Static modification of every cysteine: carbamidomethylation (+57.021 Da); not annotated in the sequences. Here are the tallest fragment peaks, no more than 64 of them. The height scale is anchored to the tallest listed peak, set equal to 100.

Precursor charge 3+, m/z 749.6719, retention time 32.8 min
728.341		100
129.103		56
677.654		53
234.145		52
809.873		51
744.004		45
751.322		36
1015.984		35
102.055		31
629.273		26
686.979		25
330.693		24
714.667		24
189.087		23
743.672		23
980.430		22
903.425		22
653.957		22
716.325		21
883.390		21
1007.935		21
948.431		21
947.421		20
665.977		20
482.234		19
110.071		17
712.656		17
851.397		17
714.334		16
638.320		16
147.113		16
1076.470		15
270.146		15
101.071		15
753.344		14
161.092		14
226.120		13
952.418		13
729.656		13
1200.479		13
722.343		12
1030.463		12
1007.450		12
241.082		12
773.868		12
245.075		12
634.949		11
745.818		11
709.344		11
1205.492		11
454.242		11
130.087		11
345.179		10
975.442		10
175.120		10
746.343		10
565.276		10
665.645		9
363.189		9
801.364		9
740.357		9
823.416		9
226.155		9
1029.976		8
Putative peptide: TSVGHM(ox)PSTKEEGHDFQESK
ID confidence: 0.99
PTMs: oxidation on M6
Formula: C93H143N27O36S
Monoisotopic mass: 2245.9910 Da
Error: +1.3 ppm
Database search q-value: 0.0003
Peak labels:
* 101.071 = Imm-Q
* 102.055 = Imm-E
* 110.071 = Imm-H
* 129.103 = y1-H2O
* 130.087 = y1-NH3
* 147.113 = y1
* 161.092 = a2
* 189.087 = b2
* 234.145 = y2
* 270.146 = b3-H2O
* 345.179 = b4
* 363.189 = y3
* 454.242 = a5
* 482.234 = b5
* 565.276 = b6-CH4SO
* 629.273 = b6
* 638.320 = y5
* 653.957 = y17^3
* 686.979 = y18^3
* 728.341 = parent-CH4SO^3
* 743.672 = parent-H2O^3
* 744.004 = parent-NH3^3
* 753.344 = y6
* 801.364 = y14-NH3^2
* 809.873 = y14^2
* 851.397 = y15-CH4SO^2
* 883.390 = y15^2
* 947.421 = y8
* 948.431 = y17-CH4SO^2
* 980.430 = y17^2
* 1007.450 = b18^2
* 1029.976 = y18^2
* 1076.470 = y9
* 1205.492 = y10

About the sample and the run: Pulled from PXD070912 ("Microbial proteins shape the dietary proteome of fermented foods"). Metaproteomic survey of 17 fermented foods, each analysed in triplicate, to measure how much microbial protein contributes to the food proteome. This subset holds three tempeh runs. Conditions of this sample: material: tempeh; extract: SDS lysate, S-Trap tryptic peptides. The protease here was trypsin. The instrument was Orbitrap Exploris 480, and the fragmentation method was HCD.